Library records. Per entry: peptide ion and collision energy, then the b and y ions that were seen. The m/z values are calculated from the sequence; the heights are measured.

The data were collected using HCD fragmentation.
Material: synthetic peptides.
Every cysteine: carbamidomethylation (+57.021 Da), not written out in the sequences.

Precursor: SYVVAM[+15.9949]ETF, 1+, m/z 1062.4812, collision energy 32
166.086 = 12 [y1]
251.103 = 83 [b2]
267.134 = 7 [y2]
350.171 = 100 [b3]
396.177 = 5 [y3]
449.239 = 22 [b4]
520.277 = 16 [b5]
543.212 = 8 [y4]
614.249 = 3 [y5]
667.312 = 4 [b6]
796.355 = 2 [b7]

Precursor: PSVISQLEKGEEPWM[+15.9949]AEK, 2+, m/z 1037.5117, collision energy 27
147.113 = 17 [y1]
185.092 = 17 [b2]
284.160 = 45 [b3]
347.193 = 30 [y3]
397.245 = 33 [b4]
494.228 = 18 [y4]
612.335 = 26 [b6]
725.419 = 28 [b7]
777.360 = 90 [y6]
839.393 = 22 [y14^2+]
854.462 = 37 [b8]
895.935 = 40 [y15^2+]
899.938 = 21 [b16^2+]
906.403 = 34 [y7]
945.469 = 34 [y16^2+]
964.459 = 42 [b17^2+]
982.557 = 24 [b9]
988.985 = 24 [y17^2+]
1092.467 = 100 [y9]
1168.621 = 33 [b11]
1220.562 = 34 [y10]
1297.663 = 82 [b12]
1349.604 = 42 [y11]
1462.688 = 34 [y12]
1580.796 = 16 [b14]
1677.779 = 42 [y14]

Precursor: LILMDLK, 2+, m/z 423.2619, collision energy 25
147.113 = 7 [y1]
227.175 = 23 [b2]
260.197 = 20 [y2]
310.178 = 1 [y5^2+]
340.259 = 2 [b3]
366.720 = 1 [y6^2+]
375.224 = 6 [y3]
506.264 = 12 [y4]
586.327 = 1 [b5]
619.348 = 100 [y5]
732.432 = 15 [y6]

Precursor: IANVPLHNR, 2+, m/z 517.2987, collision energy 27
175.119 = 15 [y1]
185.128 = 8 [b2]
289.162 = 4 [y2]
299.171 = 37 [b3]
318.682 = 8 [y5^2+]
398.240 = 7 [b4]
425.238 = 5 [y7^2+]
426.221 = 4 [y3]
460.757 = 11 [y8^2+]
636.358 = 100 [y5]
735.426 = 6 [y6]
849.469 = 15 [y7]
920.506 = 3 [y8]

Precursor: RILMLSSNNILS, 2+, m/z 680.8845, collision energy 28
106.050 = 1 [y1]
219.134 = 33 [y2]
332.218 = 1 [y3]
357.720 = 2 [b6^2+]
383.277 = 10 [b3]
458.258 = 5 [b8^2+]
514.317 = 13 [b4]
515.279 = 100 [b9^2+]
571.821 = 74 [b10^2+]
627.401 = 32 [b5]
714.433 = 13 [b6]
734.368 = 1 [y7]
801.465 = 7 [b7]
847.452 = 3 [y8]
915.508 = 14 [b8]
1029.551 = 84 [b9]
1142.635 = 63 [b10]

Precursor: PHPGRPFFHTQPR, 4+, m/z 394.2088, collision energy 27
136.589 = 1 [y2^2+]
175.119 = 3 [y1]
235.119 = 49 [b2]
251.143 = 1 [y4^2+]
272.172 = 13 [y2]
319.672 = 6 [y5^2+]
395.211 = 1 [b7^2+]
400.230 = 8 [y3]
414.888 = 1 [y10^3+]
447.239 = 100 [y11^3+]
468.746 = 2 [b8^2+]
492.925 = 13 [y12^3+]
501.278 = 26 [y4]
515.267 = 2 [y8^2+]
537.275 = 1 [b9^2+]
621.828 = 6 [y10^2+]
638.337 = 6 [y5]
670.355 = 28 [y11^2+]
785.405 = 1 [y6]
1029.526 = 1 [y8]

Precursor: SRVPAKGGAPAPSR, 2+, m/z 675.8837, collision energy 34
175.119 = 38 [y1]
244.140 = 56 [b2]
343.209 = 38 [b3]
359.204 = 12 [y3]
420.738 = 6 [y9^2+]
456.257 = 6 [y10^2+]
461.267 = 5 [b10^2+]
496.785 = 8 [b11^2+]
504.783 = 43 [y11^2+]
511.299 = 8 [b5]
527.294 = 21 [y5]
545.312 = 6 [b12^2+]
554.317 = 10 [y12^2+]
598.331 = 9 [y6]
632.368 = 8 [y13^2+]
639.394 = 10 [b6]
712.374 = 36 [y8]
824.474 = 18 [b9]
840.469 = 14 [y9]
911.506 = 7 [y10]
992.564 = 28 [b11]
1008.559 = 100 [y11]
1107.627 = 48 [y12]
1176.648 = 8 [b13]

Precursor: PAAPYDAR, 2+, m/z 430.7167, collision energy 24
169.097 = 69 [b2]
175.119 = 5 [y1]
240.134 = 67 [b3]
246.156 = 47 [y2]
311.153 = 15 [y5^2+]
337.187 = 2 [b4]
346.672 = 14 [y6^2+]
361.183 = 3 [y3]
524.246 = 4 [y4]
615.277 = 12 [b6]
621.299 = 100 [y5]
692.336 = 69 [y6]
763.373 = 45 [y7]

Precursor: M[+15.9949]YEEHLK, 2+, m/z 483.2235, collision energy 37
147.113 = 100 [y1]
260.197 = 63 [y2]
311.106 = 22 [b2]
397.256 = 55 [y3]
409.706 = 4 [y6^2+]
440.149 = 14 [b3]
526.298 = 37 [y4]
569.191 = 57 [b4]
655.341 = 77 [y5]
706.250 = 7 [b5]
818.404 = 36 [y6]

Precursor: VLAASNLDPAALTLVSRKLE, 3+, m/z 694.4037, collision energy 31
148.060 = 1 [y1]
213.160 = 100 [b2]
261.145 = 3 [y2]
284.197 = 47 [b3]
355.234 = 6 [b4]
366.224 = 1 [y6^2+]
389.239 = 3 [y3]
422.766 = 1 [y7^2+]
442.266 = 2 [b5]
473.290 = 3 [y8^2+]
529.832 = 2 [y9^2+]
545.341 = 4 [y4]
556.309 = 1 [b6]
565.351 = 4 [y10^2+]
600.869 = 2 [y11^2+]
632.373 = 18 [y5]
649.396 = 96 [y12^2+]
706.909 = 35 [y13^2+]
731.441 = 19 [y6]
763.451 = 16 [y14^2+]
784.420 = 2 [b8]
820.473 = 14 [y15^2+]
844.525 = 14 [y7]
863.989 = 33 [y16^2+]
899.507 = 22 [y17^2+]
935.026 = 45 [y18^2+]
945.573 = 27 [y8]
952.510 = 1 [b10]
991.568 = 2 [y19^2+]
1023.547 = 1 [b11]
1058.657 = 17 [y9]
1129.694 = 11 [y10]
1200.731 = 5 [y11]
1297.784 = 61 [y12]
1412.811 = 15 [y13]
1525.895 = 2 [y14]

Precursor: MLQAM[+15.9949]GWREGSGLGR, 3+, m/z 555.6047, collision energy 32
175.119 = 8 [y1]
245.132 = 16 [b2]
373.190 = 8 [b3]
402.246 = 3 [y4]
416.225 = 4 [y8^2+]
537.776 = 28 [y10^2+]
546.299 = 12 [y6]
611.293 = 19 [y11^2+]
632.284 = 2 [b11^2+]
646.812 = 70 [y12^2+]
675.342 = 4 [y7]
710.841 = 100 [y13^2+]
767.383 = 37 [y14^2+]

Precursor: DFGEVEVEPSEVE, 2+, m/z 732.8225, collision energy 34
148.060 = 100 [y1]
247.129 = 29 [y2]
263.103 = 16 [b2]
320.124 = 8 [b3]
449.167 = 15 [b4]
548.235 = 8 [b5]
560.256 = 22 [y5]
677.278 = 14 [b6]
776.346 = 11 [b7]
905.389 = 10 [b8]

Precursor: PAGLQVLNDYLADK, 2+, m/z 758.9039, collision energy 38
147.113 = 40 [y1]
169.097 = 47 [b2]
226.119 = 100 [b3]
262.140 = 27 [y2]
333.177 = 35 [y3]
339.203 = 27 [b4]
446.261 = 20 [y4]
467.261 = 23 [b5]
566.330 = 19 [b6]
609.324 = 20 [y5]
679.414 = 4 [b7]
724.351 = 10 [y6]
838.394 = 16 [y7]
908.484 = 11 [b9]
951.478 = 22 [y8]
1050.547 = 15 [y9]